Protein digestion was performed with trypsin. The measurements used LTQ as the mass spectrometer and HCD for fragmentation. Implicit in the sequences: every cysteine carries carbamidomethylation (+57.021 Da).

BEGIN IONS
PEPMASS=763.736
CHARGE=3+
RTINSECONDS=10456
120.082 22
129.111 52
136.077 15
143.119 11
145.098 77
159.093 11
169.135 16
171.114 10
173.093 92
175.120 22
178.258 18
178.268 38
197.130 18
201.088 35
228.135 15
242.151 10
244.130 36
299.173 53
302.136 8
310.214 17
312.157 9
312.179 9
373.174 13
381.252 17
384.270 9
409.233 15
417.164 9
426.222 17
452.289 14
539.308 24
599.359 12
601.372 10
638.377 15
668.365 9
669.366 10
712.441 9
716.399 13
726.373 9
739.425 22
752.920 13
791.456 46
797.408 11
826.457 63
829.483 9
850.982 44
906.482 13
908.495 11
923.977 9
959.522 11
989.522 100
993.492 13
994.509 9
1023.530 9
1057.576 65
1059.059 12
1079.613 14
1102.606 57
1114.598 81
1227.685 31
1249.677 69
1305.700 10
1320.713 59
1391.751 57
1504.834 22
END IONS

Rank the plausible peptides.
{"TAAETDPVLAAFLYSTVINHR": "99%"}

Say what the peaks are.
y1 (175.120), y2 (312.179), y3 (426.222), y4 (539.308), y5 (638.377), y6 (739.425), y7 (826.457), y8 (989.522), y9 (1102.606), y10 (1249.677), y11 (1320.713), y12 (1391.751), y13 (1504.834), y13(2+) (752.920), y15(2+) (850.982), y16(2+) (908.495), y19(2+) (1059.059), b2 (173.093), b3 (244.130), b4 (373.174), a2 (145.098), int(PV-28) (169.135), int(PV) (197.130), int(AE) (201.088), int(IN) (228.135), int(AET) (302.136), int(PVL) (310.214), int(DPV) (312.157), int(PVLA) (381.252), int(AETD) (417.164), int(PVLAA) (452.289), int(PVLAAF) (599.359), imm(F) (120.082), imm(Y) (136.077)
Probable co-eluting peptide: AVQLGPMLDAILER [z=2] - b2 (171.114), b3 (299.173), y5 (601.372), y6 (716.399), y7 (829.483), y9 (1057.576), y10 (1114.598), y11 (1227.685)